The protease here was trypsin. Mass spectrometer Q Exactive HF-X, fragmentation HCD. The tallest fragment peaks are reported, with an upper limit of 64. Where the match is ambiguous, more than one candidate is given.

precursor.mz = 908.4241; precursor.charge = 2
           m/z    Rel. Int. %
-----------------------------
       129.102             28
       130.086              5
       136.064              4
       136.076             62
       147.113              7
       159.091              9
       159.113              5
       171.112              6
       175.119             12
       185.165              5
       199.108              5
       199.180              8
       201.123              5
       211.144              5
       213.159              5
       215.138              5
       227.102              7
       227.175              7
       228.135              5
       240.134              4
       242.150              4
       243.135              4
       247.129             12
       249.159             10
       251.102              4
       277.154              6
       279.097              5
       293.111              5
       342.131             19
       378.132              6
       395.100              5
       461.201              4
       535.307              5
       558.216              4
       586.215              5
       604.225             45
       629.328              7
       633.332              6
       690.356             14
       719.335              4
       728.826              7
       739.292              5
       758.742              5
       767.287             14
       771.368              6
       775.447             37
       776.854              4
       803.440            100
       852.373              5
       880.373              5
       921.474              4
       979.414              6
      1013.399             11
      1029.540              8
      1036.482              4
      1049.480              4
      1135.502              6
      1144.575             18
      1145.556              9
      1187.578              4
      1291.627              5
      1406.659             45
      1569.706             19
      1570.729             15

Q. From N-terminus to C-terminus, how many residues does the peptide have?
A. 15 residues.

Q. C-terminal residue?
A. D, aspartate.

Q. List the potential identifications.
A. IDRTFGIPEDFDYID (99%)

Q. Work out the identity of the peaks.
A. 136.08 imm Y, 171.11 int GI, 199.11 int PE-CO, 201.12 a2, 211.14 int IP, 227.10 int PE, 247.13 y2, 249.16 int YI-CO, 251.10 int DY-CO, 277.15 int YI, 279.10 int DY, 342.13 int PED, 378.13 int DFD, 604.23 int PEDFD, 633.33 b5, 690.36 b6, 767.29 int PEDFDY, 775.45 a7, 776.85 b13-NH3^2, 803.44 b7, 1013.40 y8, 1029.54 b9, 1144.58 b10, 1291.63 b11, 1406.66 b12, 1569.71 b13, 1570.73 y13-NH3